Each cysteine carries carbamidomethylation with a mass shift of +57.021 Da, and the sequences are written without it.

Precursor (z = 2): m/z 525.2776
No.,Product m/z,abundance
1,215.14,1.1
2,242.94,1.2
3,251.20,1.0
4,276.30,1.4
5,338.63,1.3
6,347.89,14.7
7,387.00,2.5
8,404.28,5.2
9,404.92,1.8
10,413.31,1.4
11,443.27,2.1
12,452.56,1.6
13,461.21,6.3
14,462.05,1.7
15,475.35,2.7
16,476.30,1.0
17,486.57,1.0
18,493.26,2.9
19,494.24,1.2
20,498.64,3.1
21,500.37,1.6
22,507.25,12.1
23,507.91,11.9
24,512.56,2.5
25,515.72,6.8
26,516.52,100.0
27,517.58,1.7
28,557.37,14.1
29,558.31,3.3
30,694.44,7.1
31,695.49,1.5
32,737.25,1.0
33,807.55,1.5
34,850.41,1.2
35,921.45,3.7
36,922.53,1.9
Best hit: ELLHGSHTR
Probability: 0.99
Monoisotopic mass: 1048.5414 Da
Intensity explained: 69%
Cleavages seen: 5 of 8
Precursor neutral mass: 1048.541 Da
Assignments:
516.52 → precursor-H2O++
347.89 → y6++
557.37 → y5
694.44 → y6
404.28 → y7++
558.31 → y5 M+1
493.26 → b4
475.35 → b4-H2O
695.49 → y6 M+1
276.30 → y2
413.31 → y3
494.24 → b4 M+1
476.30 → b4-H2O M+1

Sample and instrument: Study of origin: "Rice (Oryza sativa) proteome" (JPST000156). Sample origin: Oryza sativa. Conditions of this sample: material: undifferentiated cultured cells; extract: tryptic digest. Proteins were subjected to digestion with trypsin. MS used: LTQ Orbitrap. The fragment scans are low resolution (about ±0.5 m/z).